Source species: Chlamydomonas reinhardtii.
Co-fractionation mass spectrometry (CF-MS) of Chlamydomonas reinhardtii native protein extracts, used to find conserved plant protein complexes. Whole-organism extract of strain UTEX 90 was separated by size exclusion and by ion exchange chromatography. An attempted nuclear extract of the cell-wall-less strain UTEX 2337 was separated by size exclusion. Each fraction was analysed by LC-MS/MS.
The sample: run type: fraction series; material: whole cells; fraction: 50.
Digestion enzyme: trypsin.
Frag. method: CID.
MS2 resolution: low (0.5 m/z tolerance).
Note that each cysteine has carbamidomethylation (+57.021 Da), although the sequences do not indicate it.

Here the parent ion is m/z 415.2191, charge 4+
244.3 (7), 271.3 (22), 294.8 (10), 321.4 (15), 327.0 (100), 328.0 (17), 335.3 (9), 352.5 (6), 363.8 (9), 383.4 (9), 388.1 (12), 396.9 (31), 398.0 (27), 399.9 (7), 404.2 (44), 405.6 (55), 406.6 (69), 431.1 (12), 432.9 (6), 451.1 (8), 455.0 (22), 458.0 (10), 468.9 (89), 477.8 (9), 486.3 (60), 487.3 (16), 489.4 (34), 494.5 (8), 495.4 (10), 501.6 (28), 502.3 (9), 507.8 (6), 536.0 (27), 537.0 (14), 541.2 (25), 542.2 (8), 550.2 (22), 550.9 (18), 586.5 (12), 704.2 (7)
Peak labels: b_4^2+ at 244.3 | y_4^2+ at 271.3 | b_5^2+ at 294.8 | y_5^2+ at 352.5 | b_7-H2O^2+ at 363.8 | y_3 at 404.2 | y_7^2+ at 458.0 | b_9-H2O^2+ or y_12-H2O^3+ at 468.9 | y_8^2+ at 486.3 | y_13^3+ at 507.8 | y_9^2+ at 536.0 | y_4 at 541.2 | y_4 isotope at 542.2 | y_10^2+ at 586.5 | y_5 at 704.2
Call: HVIHTVGPIYHNDR [confident]
Share of listed intensity explained: 38% | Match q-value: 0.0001 | Order not fixed by the main ion series: V2-H4, P8-I9, N12-R14